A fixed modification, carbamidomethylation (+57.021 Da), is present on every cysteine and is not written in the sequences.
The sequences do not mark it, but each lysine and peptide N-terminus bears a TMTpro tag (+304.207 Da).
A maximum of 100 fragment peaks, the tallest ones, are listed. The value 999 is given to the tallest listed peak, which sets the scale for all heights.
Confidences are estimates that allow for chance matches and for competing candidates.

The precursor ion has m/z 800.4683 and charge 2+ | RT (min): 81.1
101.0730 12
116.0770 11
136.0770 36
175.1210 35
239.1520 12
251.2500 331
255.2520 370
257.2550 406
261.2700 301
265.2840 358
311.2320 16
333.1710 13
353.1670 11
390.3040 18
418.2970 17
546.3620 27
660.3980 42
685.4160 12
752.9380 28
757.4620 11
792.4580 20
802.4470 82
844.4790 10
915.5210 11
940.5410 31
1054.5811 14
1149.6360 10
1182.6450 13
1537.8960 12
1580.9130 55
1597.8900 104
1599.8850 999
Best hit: IQNPSAYAK
P(correct): 90%
Close rivals: none found
Chemical formula: C60[13C]14H120N14[15N]4O20
Theoretical neutral mass: 1598.9277 Da
Explained intensity: 7%
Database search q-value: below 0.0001
Fragment assignments:
660.3980 → b3
136.0770 → Y immonium
940.5410 → y6
546.3620 → b2
390.3040 → a1
418.2970 → b1
1054.5811 → y7
1182.6450 → y8
685.4160 → y3
915.5210 → b6
757.4620 → b4
844.4790 → b5
1149.6360 → b8

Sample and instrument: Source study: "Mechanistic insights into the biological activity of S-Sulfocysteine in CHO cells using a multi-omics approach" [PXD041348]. Organism: Cricetulus griseus. Sample conditions: run type: fraction series; strain: CHO-K1 GS; material: cells; extract: tryptic peptides, high pH reversed-phase fraction; fraction: fraction 3. Protease used: trypsin. MS instrument: timsTOF Pro.